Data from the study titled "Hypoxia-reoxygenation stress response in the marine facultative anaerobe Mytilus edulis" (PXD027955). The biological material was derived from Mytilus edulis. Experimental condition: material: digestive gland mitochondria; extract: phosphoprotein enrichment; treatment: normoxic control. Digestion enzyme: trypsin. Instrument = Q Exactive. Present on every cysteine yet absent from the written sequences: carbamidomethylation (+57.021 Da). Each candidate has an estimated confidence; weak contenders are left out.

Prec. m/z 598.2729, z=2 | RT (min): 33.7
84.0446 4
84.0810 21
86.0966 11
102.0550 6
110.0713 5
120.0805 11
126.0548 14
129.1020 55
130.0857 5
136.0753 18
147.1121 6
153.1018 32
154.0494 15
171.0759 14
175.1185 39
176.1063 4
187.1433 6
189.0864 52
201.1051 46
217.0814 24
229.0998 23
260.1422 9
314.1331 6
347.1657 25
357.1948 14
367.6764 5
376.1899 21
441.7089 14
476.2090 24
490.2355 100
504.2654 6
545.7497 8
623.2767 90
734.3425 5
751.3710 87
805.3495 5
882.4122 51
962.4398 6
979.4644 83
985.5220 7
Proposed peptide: SEPMKFEGDR
P(correct): 99%
Modifications: none
Molecular formula: C50H78N14O18S
Error: -2.2 ppm
Intensity explained: 80%
Bond coverage: 7 of 9
Source protein: Protein disulfide-isomerase (MEDL_18638, A0A8S3RB33)
Residues: 585-594
Organism: Mytilus edulis
Measured neutral mass: 1194.531 Da
Order taken from the database: S1-E2, G8-D9
Ion assignments: 84.0446 (Imm-E-H2O); 84.0810 (Imm-K-NH3); 102.0550 (Imm-E); 120.0805 (Imm-F); 175.1185 (y1); 189.0864 (a2); 201.1051 (PM-CO internal); 217.0814 (b2); 229.0998 (PM internal); 260.1422 (MK internal); 314.1331 (b3); 347.1657 (y3); 357.1948 (PMK internal); 367.6764 (y6-NH3++); 376.1899 (y6++); 441.7089 (y7++); 476.2090 (y4); 490.2355 (y8++); 504.2654 (PMKF internal); 545.7497 (y9-H2O++); 623.2767 (y5); 734.3425 (y6-NH3); 751.3710 (y6); 882.4122 (y7); 962.4398 (y8-NH3); 979.4644 (y8)